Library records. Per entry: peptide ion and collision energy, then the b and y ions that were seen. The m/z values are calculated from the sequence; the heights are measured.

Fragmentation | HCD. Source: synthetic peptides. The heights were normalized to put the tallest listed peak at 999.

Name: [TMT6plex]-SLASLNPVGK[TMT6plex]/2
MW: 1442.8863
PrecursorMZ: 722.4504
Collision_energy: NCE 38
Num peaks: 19
317.20 380 b1
376.28 290 y1
430.29 330 b2
433.30 579 y2
472.29 50 y7^2
501.32 420 b3
532.37 50 y3
588.36 539 b4
629.42 999 y4
701.44 350 b5
743.46 340 y5
815.48 719 b6
856.55 100 y6
912.54 50 b7
943.58 140 y7
1011.60 80 b8
1014.61 140 y8
1068.63 50 b9
1127.70 60 y9

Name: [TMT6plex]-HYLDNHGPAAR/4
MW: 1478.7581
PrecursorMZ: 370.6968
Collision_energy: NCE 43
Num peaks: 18
175.12 490 y1
184.12 130 b1^2
207.63 70 y4^2
246.16 100 y2
265.65 40 b2^2
304.67 40 y6^2
317.19 350 y3
367.23 999 b1
379.71 100 b4^2
414.25 370 y4
419.20 20 y8^2
471.27 370 y5
530.29 280 b2
608.33 30 y6
643.38 40 b3
722.37 20 y7
758.40 90 b4
872.45 20 b5

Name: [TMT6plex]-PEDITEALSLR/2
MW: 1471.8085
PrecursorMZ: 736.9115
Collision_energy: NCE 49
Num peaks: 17
175.12 879 y1
288.20 130 y2
327.22 10 b1
375.24 110 y3
456.27 210 b2
488.32 60 y4
559.36 300 y5
571.29 999 b3
684.38 240 b4
688.40 40 y6
785.42 170 b5
789.45 50 y7
902.53 190 y8
914.47 280 b6
985.50 120 b7
1017.56 40 y9
1146.60 10 y10

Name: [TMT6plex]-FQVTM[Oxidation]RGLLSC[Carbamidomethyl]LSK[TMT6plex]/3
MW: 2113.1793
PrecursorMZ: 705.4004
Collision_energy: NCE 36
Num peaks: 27
368.71 10 y4^2
376.28 103 y1
377.24 103 b1
412.23 7 y5^2
463.31 172 y2
504.78 17 b6^2
505.30 93 b2
533.29 3 b7^2
576.39 134 y3
589.83 10 b8^2
604.37 69 b3
631.88 34 y9^2
646.37 14 b9^2
689.89 7 b10^2
705.39 999 y10^2
736.42 90 y4
755.92 7 y11^2
769.90 7 b11^2
805.45 28 y12^2
823.45 190 y5
826.45 3 b12^2
852.45 10 b5
869.48 21 y13^2
869.96 21 b13^2
936.54 65 y6
1106.64 72 y8
1737.96 24 y13